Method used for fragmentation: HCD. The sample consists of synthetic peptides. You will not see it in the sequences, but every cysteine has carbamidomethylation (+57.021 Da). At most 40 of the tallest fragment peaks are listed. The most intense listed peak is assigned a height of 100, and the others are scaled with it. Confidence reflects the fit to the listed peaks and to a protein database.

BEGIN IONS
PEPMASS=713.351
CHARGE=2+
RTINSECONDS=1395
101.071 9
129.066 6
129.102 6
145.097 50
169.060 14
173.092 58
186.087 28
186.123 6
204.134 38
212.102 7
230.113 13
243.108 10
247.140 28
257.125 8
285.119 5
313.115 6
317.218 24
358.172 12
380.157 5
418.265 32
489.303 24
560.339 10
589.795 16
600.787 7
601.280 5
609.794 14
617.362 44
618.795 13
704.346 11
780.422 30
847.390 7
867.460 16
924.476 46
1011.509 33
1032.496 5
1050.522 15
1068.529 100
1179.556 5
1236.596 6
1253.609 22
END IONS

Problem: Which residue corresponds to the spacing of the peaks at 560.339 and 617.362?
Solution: Gap: 57.023 | Match: glycine (G) | Residue mass: 57.021

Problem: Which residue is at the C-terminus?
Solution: That is lysine (K).

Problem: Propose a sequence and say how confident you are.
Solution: TAGQGSGSYGAATLGK, 99%

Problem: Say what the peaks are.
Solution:
immonium Q 101.07
int(AG) 129.07
y1-H2O 129.10
a2 145.10
b2 173.09
int(GQ) 186.09
y2-H2O 186.12
y2 204.13
b3-H2O 212.10
b3 230.11
int(GQG) 243.11
int(AGQ) 257.13
y3 317.22
b4 358.17
y4 418.27
y5 489.30
y6 560.34
y13-H2O²⁺ 589.80
y7 617.36
y14-NH3²⁺ 618.80
precursor-H2O²⁺ 704.35
y8 780.42
y9 867.46
y10 924.48
y11 1011.51
y12-H2O 1050.52
y12 1068.53
y13-NH3 1179.56
y14 1253.61

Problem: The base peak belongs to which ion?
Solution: The signal at m/z 1068.529 corresponds to y12, namely the last 12 residues (GSGSYGAATLGK), charge 1+.